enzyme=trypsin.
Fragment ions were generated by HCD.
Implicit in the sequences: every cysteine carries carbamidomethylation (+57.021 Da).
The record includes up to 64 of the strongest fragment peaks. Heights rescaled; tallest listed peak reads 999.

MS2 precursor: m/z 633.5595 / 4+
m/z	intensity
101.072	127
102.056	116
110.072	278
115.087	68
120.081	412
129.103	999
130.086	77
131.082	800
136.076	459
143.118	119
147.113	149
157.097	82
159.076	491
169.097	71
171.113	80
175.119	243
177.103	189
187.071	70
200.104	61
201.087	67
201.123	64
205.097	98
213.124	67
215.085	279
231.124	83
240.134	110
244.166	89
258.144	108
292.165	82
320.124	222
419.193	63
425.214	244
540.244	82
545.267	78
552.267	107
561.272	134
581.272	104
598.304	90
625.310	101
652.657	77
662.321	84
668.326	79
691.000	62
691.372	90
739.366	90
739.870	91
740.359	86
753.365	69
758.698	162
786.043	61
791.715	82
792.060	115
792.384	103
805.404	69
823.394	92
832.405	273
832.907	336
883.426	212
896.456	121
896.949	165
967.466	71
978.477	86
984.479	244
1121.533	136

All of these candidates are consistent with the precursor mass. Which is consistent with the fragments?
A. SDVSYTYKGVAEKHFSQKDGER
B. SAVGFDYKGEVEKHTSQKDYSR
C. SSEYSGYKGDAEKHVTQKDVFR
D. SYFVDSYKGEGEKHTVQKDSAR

B, that is, SAVGFDYKGEVEKHTSQKDYSR. In terms of matched b and y ions, the counts are 2 for A, 16 for B, 1 for C and 2 for D.

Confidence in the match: firm, 99%
Assigned peaks: int VG-CO = 129.103; a2 = 131.082; b2 = 159.076; immonium Y = 136.076; immonium F = 120.081; y14++ M+1 = 832.907; immonium H = 110.072; y14++ = 832.405; y8 = 984.479; y3 = 425.214; y1 = 175.119; int GFD = 320.124; y7 = 883.426; int GF-CO = 177.103; y19+++ = 758.698; y9 = 1121.533; y9++ = 561.272; immonium Q = 101.072; y15++ = 896.456; int AV-CO = 143.118; immonium E = 102.056; b3-H2O = 240.134; b3 = 258.144; y9-H2O++ = 552.267; y10++ = 625.310; int GF = 205.097; y14-H2O++ = 823.394; y12++ M+1 = 739.870; y12++ = 739.366; int YK = 292.165; int VG = 157.097; y4 = 540.244; y20+++ = 791.715; int AV = 171.113; y5 = 668.326; y8-NH3 = 967.466; int GE = 187.071; int VGFD = 419.193